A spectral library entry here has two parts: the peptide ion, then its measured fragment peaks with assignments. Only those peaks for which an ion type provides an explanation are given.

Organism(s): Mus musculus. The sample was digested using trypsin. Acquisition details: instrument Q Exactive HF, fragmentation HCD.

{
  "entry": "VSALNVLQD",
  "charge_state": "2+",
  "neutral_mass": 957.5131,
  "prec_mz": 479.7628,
  "peaks": {"134.045": [60.25, "y1"], "159.113": [23.83, "a2"], "169.097": [29.08, "b2-H2O"], "240.134": [63.37, "b3-H2O"], "244.093": [100.00, "y2-H2O"], "245.076": [95.44, "y2-NH3"], "258.145": [17.66, "b3"], "262.103": [29.72, "y2"], "371.229": [21.24, "b4"], "467.262": [27.53, "b5-H2O"], "468.244": [35.01, "b5-NH3"], "485.273": [45.59, "b5"], "567.318": [24.37, "b6-NH3"], "584.342": [32.22, "b6"]}
}
Match confidence: 0.99

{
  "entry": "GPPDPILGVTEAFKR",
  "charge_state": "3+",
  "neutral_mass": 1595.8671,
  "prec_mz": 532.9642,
  "peaks": {"120.081": [13.18, "imm. F"], "127.087": [100.00, "a2"], "155.081": [31.30, "b2"], "171.113": [3.20, "int(LG)"], "173.128": [3.04, "int(VT-CO)"], "175.119": [16.50, "y1"], "183.149": [50.98, "int(PI-CO)"], "185.092": [13.07, "int(PD-CO)"], "201.123": [3.96, "int(VT)"], "211.144": [32.89, "int(PI)"], "213.087": [29.44, "int(PD)"], "310.139": [17.14, "int(PPD)"], "316.680": [2.94, "y5-H2O++"], "324.228": [10.08, "int(PIL)"], "326.171": [11.94, "int(DPI)"], "367.160": [3.62, "b4"], "381.249": [5.34, "int(PILG)"], "423.223": [13.64, "int(PDPI)"], "450.279": [5.00, "y3"], "454.253": [3.28, "y8++"], "480.317": [3.06, "int(PILGV)"], "510.795": [7.47, "y9++"], "521.320": [11.79, "y4"], "536.307": [3.32, "int(PDPIL)"], "593.329": [3.45, "int(PDPILG)"], "615.864": [25.44, "y11++"], "650.365": [9.95, "y5"], "673.372": [5.24, "y12++"], "721.903": [4.09, "y13++"], "722.404": [5.17, "y13++ isotope"], "751.408": [26.51, "y6"], "850.475": [7.01, "y7"], "907.498": [54.64, "y8"], "1020.583": [38.21, "y9"], "1133.666": [5.61, "y10"], "1230.720": [6.64, "y11"]}
}
Match confidence: 0.99

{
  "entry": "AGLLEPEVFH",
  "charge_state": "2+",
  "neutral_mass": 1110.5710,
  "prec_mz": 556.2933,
  "peaks": {"120.081": [22.66, "imm. F"], "129.066": [6.42, "b2"], "156.077": [100.00, "y1"], "214.155": [8.55, "a3"], "242.150": [78.50, "b3"], "284.197": [7.79, "int(GLL)"], "285.134": [18.51, "y2-H2O"], "303.145": [82.07, "y2"], "314.658": [14.45, "y5++"], "326.171": [61.38, "int(PEV)"], "327.239": [17.20, "a4"], "355.233": [6.49, "b4"], "402.212": [21.08, "y3"], "455.215": [4.94, "int(EPEV)"], "473.241": [17.21, "int(PEVF)"], "513.245": [5.39, "y4-H2O"], "531.259": [6.01, "y4"], "628.308": [75.14, "y5"], "739.339": [29.36, "y6-H2O"], "757.348": [6.27, "y6"], "870.433": [11.61, "y7"]}
}
Match confidence: 0.99

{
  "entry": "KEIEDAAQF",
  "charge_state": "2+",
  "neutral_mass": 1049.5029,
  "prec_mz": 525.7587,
  "peaks": {"120.081": [100.00, "imm. F"], "166.086": [52.93, "y1"], "240.134": [4.46, "b2-H2O"], "258.109": [4.30, "int(DAA)"], "258.144": [11.07, "b2"], "276.133": [23.45, "y2-H2O"], "277.117": [19.49, "y2-NH3"], "371.230": [5.22, "b3"], "597.286": [5.86, "b5-H2O"], "615.299": [14.73, "b5"], "668.326": [6.71, "b6-H2O"], "686.338": [24.02, "b6"], "757.370": [12.40, "b7"]}
}
Match confidence: 0.99